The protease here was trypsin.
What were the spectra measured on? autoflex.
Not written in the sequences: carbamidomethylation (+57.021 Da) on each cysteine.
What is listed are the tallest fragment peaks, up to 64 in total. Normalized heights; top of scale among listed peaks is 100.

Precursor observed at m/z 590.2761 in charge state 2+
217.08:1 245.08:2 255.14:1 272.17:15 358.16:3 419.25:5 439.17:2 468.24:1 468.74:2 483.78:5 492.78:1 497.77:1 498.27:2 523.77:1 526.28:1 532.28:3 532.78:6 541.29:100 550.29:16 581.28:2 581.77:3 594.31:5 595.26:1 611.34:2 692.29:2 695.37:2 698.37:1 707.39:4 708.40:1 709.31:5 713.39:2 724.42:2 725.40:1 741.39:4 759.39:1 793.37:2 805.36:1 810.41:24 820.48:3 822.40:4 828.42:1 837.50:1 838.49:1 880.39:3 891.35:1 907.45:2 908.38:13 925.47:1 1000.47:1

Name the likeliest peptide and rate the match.
DEILNRS[Phospho]PR, 0.99

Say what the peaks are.
217.08 is a2 | 245.08 is b2 | 255.14 is y2-NH3 | 272.17 is y2 | 358.16 is b3 | 419.25 is y7-H3PO4(2+) | 439.17 is y3 | 468.24 is y7(2+) | 483.78 is y8-H3PO4(2+) | 541.29 is precursor-H3PO4(2+) | 581.28 is precursor-H2O(2+) | 581.77 is precursor-NH3(2+) | 595.26 is y4 | 611.34 is y5-H3PO4 | 692.29 is y5-NH3 | 709.31 is y5 | 713.39 is a6 | 724.42 is y6-H3PO4 | 741.39 is b6 | 810.41 is b7-H3PO4 | 822.40 is y6 | 837.50 is y7-H3PO4 | 880.39 is a7 | 891.35 is b7-NH3 | 907.45 is b8-H3PO4 | 908.38 is b7

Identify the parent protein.
Calnexin (CANX, P27824), residues 577 to 585.

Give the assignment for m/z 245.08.
The signal at m/z 245.08 is annotated b2: the first 2 residues (DE), charge 1+.

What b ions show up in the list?
b2, b3, b6 and b7.

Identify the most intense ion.
The ion at m/z 541.29 is precursor-H3PO4(2+), corresponding to the whole peptide after loss of phosphoric acid.